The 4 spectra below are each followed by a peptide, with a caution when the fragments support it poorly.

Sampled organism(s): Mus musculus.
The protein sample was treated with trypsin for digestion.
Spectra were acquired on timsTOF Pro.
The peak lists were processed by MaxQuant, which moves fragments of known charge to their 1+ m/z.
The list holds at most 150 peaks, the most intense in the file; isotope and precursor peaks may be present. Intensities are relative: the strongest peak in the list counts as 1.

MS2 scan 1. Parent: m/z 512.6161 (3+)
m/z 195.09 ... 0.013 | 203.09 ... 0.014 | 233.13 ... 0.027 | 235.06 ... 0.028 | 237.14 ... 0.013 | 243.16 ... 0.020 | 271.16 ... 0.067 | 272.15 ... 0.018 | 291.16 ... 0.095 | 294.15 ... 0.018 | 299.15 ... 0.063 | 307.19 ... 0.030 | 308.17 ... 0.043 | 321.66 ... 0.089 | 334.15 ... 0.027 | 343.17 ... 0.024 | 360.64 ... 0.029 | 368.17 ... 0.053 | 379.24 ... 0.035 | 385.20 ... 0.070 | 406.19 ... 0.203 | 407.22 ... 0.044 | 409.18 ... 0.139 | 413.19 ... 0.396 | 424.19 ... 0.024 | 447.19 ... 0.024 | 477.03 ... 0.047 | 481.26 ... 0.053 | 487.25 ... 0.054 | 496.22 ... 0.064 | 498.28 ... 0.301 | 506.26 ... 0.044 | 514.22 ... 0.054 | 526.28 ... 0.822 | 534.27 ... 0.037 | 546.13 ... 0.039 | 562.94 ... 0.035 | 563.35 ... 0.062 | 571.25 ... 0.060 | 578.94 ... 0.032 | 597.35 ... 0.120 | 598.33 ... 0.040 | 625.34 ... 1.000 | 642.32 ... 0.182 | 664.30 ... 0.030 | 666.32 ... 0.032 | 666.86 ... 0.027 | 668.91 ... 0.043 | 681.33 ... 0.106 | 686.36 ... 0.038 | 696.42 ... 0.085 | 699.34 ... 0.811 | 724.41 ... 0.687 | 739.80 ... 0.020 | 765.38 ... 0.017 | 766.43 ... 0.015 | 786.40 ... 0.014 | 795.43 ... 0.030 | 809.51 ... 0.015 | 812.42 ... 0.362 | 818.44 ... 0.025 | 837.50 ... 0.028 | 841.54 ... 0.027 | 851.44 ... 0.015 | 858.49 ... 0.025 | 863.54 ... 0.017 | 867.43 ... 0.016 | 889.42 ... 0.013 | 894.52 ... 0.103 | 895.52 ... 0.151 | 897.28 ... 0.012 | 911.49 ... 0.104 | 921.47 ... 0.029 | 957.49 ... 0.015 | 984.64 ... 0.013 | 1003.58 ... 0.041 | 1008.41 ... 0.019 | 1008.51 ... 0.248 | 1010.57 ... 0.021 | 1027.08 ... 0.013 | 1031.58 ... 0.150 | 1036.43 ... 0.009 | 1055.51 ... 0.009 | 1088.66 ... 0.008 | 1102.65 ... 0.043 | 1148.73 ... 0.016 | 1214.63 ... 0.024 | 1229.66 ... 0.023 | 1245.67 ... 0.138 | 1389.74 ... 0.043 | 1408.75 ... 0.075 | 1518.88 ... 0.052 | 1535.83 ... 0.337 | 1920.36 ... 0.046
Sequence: unidentified

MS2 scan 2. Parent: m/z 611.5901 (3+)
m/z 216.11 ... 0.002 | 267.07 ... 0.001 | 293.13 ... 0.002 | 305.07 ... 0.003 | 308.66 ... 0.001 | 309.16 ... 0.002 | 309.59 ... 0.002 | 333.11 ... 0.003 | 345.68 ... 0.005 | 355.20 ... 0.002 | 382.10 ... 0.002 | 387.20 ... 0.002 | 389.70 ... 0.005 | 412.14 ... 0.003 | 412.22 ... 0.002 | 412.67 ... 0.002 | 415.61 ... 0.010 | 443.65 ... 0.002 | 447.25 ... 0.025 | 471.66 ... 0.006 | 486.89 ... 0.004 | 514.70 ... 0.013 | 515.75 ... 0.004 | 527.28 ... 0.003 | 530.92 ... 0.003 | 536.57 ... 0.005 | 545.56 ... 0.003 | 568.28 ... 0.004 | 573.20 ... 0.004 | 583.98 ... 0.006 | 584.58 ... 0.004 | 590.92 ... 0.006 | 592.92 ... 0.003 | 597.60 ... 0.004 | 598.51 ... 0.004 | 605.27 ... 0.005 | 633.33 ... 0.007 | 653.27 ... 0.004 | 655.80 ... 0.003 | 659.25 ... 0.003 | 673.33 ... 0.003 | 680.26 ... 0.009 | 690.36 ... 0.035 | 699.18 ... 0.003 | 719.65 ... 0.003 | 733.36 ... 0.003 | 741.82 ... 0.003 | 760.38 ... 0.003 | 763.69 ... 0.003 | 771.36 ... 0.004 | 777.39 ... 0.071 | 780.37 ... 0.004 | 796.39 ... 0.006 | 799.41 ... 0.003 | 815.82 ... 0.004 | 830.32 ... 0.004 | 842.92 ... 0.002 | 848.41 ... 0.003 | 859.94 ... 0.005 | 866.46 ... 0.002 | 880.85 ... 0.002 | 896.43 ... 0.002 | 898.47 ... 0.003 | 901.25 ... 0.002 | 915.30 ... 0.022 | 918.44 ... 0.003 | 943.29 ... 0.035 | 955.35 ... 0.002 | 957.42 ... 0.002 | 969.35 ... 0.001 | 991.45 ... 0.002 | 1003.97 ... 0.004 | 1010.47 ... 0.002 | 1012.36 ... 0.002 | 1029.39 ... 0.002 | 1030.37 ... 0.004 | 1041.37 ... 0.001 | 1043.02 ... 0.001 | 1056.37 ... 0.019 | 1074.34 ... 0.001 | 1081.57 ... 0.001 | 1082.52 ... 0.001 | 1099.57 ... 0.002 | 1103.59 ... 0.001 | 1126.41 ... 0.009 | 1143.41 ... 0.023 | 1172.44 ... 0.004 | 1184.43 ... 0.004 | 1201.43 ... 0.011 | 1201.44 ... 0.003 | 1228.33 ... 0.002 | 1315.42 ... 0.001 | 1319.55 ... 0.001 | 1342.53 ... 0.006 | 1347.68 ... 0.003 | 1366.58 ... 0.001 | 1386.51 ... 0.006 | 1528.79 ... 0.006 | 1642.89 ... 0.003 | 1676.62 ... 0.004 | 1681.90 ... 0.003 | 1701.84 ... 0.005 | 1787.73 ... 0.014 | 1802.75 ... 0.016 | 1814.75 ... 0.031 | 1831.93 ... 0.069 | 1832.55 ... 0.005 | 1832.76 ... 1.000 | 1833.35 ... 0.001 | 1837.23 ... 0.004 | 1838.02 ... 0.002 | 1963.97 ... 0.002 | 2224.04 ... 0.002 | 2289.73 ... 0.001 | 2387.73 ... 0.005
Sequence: not identified

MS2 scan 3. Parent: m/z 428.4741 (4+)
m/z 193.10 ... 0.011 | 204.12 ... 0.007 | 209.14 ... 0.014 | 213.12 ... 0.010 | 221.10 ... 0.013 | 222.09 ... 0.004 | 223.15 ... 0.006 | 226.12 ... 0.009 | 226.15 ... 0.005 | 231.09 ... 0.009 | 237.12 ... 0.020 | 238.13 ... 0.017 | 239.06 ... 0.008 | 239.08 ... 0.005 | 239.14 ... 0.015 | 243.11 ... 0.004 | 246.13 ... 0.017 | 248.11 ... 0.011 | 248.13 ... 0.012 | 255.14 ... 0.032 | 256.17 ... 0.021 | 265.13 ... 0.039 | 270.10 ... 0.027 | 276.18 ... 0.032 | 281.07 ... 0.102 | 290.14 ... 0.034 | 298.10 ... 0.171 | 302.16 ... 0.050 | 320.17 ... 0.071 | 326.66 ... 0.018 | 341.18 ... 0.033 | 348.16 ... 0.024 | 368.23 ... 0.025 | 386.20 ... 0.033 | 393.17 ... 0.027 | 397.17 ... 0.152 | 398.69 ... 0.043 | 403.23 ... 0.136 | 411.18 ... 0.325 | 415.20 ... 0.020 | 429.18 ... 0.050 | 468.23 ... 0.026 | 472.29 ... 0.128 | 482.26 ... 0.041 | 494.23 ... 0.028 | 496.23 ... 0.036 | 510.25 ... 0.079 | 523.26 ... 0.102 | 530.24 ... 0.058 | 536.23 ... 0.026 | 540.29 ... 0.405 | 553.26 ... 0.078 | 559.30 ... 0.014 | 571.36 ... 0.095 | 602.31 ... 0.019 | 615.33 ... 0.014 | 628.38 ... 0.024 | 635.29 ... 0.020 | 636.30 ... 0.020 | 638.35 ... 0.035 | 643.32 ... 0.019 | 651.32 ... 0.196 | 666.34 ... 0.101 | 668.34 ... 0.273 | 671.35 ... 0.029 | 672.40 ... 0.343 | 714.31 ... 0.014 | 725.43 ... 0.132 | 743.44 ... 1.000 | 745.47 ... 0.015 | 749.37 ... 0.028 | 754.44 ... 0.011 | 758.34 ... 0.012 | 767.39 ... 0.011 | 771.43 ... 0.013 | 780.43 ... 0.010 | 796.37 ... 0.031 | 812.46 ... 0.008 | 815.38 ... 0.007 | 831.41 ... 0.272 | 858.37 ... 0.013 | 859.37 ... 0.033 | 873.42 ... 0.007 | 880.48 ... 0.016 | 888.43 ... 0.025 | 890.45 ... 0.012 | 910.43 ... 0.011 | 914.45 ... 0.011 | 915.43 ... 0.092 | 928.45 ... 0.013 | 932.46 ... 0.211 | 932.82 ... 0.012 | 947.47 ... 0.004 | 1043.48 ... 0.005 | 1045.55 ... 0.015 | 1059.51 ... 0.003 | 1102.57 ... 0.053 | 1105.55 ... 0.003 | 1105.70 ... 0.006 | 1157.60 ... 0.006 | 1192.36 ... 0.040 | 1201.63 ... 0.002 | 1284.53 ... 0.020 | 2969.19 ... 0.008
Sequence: no confident match

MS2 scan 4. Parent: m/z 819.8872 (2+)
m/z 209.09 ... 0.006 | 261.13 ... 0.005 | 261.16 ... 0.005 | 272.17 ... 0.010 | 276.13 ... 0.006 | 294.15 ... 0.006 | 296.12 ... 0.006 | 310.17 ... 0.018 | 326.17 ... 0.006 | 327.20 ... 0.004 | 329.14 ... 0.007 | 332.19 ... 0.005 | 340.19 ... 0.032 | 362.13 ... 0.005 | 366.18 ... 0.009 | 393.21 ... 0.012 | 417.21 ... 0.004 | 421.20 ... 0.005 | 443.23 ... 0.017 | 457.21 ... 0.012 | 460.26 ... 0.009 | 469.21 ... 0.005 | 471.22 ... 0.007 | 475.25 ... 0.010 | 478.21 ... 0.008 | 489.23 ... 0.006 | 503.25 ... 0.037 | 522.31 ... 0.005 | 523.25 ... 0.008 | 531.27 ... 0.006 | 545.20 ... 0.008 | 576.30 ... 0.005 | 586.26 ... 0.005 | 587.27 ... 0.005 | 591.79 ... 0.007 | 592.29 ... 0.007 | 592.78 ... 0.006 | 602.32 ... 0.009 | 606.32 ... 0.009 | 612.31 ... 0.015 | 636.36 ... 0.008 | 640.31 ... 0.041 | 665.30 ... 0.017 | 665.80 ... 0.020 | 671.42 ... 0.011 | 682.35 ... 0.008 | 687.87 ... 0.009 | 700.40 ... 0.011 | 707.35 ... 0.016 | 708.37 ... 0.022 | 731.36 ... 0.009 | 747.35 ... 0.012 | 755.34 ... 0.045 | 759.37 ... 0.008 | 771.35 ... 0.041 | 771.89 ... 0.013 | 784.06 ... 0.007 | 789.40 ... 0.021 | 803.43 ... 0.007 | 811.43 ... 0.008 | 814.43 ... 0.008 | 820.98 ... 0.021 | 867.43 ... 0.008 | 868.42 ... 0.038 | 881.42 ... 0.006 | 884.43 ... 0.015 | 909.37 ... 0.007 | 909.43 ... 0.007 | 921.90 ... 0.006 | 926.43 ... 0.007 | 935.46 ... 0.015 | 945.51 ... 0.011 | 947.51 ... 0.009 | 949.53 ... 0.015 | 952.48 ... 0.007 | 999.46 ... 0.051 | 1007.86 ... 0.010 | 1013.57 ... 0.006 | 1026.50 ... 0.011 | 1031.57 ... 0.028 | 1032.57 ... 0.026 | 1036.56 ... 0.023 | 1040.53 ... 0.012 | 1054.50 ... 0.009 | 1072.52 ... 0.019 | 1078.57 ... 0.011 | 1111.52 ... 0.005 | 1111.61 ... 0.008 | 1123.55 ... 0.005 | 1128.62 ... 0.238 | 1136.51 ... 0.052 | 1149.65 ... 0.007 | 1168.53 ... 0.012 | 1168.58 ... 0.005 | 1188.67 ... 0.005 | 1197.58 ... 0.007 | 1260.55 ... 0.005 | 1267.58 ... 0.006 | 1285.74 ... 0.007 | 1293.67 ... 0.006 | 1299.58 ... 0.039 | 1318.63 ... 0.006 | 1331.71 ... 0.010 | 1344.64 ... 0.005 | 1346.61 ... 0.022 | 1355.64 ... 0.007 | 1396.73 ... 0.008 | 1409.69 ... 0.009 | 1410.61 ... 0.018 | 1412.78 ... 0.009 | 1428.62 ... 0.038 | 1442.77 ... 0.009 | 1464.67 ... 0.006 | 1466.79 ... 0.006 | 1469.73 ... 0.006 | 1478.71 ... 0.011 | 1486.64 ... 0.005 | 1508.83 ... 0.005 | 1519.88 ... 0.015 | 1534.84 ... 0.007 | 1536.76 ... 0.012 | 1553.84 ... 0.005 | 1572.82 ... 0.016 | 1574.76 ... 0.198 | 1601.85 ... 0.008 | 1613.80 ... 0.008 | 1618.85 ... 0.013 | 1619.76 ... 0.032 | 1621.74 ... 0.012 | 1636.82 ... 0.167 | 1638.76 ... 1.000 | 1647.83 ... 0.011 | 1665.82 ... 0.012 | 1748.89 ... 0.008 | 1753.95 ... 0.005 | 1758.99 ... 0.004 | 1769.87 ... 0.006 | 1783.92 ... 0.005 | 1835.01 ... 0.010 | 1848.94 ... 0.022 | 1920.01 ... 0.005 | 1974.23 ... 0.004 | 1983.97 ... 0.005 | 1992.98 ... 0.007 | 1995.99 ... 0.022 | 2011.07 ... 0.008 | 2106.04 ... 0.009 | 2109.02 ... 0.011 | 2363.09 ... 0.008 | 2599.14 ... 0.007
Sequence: LPEYSSEEIMRER
Certainty: about even, 55%
Alternatives: none
What each peak is: 340.19 (b3), 417.21 (y6^2+), 443.23 (y3-NH3), 460.26 (y3), 475.25 (a4), 503.25 (b4), 1136.51 (y9), 1299.58 (y10), 1410.61 (y11-H2O), 1428.62 (y11), 1464.67 (b12), 1638.76 (precursor)